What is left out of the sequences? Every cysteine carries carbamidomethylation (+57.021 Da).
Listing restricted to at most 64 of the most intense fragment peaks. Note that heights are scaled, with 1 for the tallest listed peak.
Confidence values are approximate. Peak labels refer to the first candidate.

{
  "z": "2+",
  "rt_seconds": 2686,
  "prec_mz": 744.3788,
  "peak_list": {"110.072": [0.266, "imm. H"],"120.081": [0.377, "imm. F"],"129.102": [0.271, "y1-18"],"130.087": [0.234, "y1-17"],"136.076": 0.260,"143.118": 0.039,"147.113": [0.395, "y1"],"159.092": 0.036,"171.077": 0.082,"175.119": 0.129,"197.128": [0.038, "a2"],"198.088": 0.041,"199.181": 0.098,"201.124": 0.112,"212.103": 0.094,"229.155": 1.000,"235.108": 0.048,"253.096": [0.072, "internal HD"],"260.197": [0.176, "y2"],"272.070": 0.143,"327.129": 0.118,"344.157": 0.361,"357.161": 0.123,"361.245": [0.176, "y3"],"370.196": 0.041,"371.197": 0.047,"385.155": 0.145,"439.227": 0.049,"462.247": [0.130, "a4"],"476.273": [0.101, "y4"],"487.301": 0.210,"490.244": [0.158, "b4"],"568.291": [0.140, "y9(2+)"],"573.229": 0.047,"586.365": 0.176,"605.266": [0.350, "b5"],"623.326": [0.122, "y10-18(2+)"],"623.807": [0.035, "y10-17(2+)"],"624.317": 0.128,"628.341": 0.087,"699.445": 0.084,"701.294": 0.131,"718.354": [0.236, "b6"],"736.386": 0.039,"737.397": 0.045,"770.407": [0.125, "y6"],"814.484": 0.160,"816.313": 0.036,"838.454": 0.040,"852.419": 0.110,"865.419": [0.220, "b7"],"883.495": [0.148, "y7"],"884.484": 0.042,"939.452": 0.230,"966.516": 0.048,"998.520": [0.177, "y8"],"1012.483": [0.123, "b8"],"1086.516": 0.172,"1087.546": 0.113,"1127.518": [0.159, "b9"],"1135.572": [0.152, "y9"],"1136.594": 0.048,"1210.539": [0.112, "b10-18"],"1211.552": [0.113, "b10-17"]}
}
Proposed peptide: [Gln->pyro-Glu]-QLQHDLFFDTLK
How sure: 99%
PTMs: cyclisation to pyroglutamate on the N-terminus
Formula: C70H102N16O20
Mass error: -1.7 ppm
Cleavages seen: 9 of 11
Protein: Glycine dehydrogenase (decarboxylating), mitochondrial (GLDC, P23378)
Position in protein: 428-439
Stretches of unproven order: Q1-Q3

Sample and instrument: The sample was sourced from Homo sapiens. Fragmentation was done with HCD.